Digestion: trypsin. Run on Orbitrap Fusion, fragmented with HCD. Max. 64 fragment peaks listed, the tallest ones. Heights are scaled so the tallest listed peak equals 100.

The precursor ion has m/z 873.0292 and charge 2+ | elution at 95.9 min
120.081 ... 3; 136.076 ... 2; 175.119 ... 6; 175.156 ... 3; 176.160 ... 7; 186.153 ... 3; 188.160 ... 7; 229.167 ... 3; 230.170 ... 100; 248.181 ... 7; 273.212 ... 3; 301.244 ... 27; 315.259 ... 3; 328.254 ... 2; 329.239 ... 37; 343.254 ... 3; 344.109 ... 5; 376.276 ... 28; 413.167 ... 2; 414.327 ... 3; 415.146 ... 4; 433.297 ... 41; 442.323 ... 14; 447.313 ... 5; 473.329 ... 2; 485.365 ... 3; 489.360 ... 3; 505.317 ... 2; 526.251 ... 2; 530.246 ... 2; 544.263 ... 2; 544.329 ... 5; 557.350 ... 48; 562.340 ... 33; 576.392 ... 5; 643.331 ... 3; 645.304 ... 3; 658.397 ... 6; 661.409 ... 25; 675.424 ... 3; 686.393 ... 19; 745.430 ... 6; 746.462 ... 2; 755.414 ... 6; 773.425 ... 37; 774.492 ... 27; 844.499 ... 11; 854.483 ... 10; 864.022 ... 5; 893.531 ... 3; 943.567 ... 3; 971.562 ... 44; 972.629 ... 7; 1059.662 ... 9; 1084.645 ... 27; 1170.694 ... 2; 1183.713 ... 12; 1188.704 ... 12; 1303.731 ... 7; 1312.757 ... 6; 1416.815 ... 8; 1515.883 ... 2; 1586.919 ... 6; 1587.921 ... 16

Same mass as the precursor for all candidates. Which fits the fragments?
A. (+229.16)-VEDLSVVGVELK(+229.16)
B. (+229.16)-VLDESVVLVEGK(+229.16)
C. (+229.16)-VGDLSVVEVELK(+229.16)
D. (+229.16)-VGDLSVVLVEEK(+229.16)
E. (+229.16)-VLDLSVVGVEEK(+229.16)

B, (+229.16)-VLDESVVLVEGK(+229.16). Totals of matched b and y ions: 10 for A, 19 for B, 4 for C, 4 for D and 8 for E.

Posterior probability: 0.99
Annotated peaks:
y1: 376.276
y2: 433.297
y3: 562.340
y4: 661.409
y5: 774.492
y7: 972.629
y8: 1059.662
y9: 1188.704
y10: 1303.731
y11: 1416.815
b1: 329.239
b2: 442.323
b3: 557.350
b4: 686.393
b5: 773.425
b7: 971.562
b8: 1084.645
b9: 1183.713
b10: 1312.757
y3-H2O: 544.329
y9-H2O: 1170.694
b5-H2O: 755.414
b6-H2O: 854.483
a1: 301.244
a2: 414.327
a4: 658.397
a5: 745.430
a7: 943.567
p-H2O²⁺: 864.022
tag ion: 230.170